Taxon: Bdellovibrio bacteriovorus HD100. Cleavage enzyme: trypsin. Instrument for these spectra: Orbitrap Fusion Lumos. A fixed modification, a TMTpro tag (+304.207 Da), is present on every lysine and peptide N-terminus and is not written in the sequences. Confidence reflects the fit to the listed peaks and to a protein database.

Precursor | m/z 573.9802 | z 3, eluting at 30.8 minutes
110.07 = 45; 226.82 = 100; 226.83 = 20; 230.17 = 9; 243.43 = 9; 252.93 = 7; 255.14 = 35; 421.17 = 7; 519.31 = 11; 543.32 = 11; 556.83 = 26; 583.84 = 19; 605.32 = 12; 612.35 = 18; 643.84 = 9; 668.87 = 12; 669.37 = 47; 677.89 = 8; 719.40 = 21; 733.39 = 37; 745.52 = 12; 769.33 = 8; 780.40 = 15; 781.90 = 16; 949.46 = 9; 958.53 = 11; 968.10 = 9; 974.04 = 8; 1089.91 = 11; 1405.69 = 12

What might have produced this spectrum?
NADKEGNQHV
Posterior probability: 0.99

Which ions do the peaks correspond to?
110.07 = H immonium | 255.14 = y(2) | 519.31 = b(4)^2 | 583.84 = b(5)^2 | 605.32 = b(3) | 612.35 = b(6)^2 | 669.37 = b(7)^2 | 733.39 = b(8)^2